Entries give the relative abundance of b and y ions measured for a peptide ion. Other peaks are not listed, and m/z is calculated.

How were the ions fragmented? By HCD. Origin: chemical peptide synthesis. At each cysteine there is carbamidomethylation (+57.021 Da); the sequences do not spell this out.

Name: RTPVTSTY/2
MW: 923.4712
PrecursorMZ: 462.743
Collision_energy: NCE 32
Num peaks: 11
182.081 100 y1
227.642 3 b4++
258.156 16 b2
278.166 9 b5++
283.129 42 y2
355.209 5 b3
370.161 2 y3
454.277 75 b4
555.325 58 b5
642.357 47 b6
743.405 46 b7

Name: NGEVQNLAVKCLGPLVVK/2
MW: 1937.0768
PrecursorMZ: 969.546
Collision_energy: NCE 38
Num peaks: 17
147.113 26 y1
172.072 52 b2
246.181 21 y2
301.114 100 b3
345.250 14 y3
400.183 18 b4
528.241 7 b5
555.386 18 y5
612.408 25 y6
725.492 6 y7
755.368 5 b7
885.523 22 y8
1013.618 21 y9
1112.686 10 y10
1183.723 21 y11
1296.807 5 y12
1410.850 3 y13

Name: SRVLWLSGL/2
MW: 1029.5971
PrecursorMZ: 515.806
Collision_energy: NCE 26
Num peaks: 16
132.102 35 y1
189.123 64 y2
244.140 3 b2
276.155 48 y3
321.690 4 b5++
343.209 3 b3
378.232 6 b6++
389.239 11 y4
421.748 5 b7++
450.259 4 b8++
456.293 24 b4
575.319 7 y5
642.372 50 b5
755.456 100 b6
842.488 76 b7
899.510 43 b8